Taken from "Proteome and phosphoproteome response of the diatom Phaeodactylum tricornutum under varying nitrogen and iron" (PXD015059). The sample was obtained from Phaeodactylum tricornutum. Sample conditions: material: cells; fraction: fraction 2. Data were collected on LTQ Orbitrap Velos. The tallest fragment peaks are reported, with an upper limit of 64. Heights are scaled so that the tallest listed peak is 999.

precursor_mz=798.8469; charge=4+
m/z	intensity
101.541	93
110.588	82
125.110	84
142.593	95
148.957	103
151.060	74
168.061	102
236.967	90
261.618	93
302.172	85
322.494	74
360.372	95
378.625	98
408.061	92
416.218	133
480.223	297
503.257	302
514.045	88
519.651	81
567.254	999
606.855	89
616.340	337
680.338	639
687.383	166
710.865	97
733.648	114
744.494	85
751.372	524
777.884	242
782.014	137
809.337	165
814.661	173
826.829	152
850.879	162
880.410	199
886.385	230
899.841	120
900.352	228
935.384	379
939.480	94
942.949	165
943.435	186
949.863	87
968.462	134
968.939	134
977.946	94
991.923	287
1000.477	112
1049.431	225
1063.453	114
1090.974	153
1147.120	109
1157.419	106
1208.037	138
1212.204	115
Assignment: not identified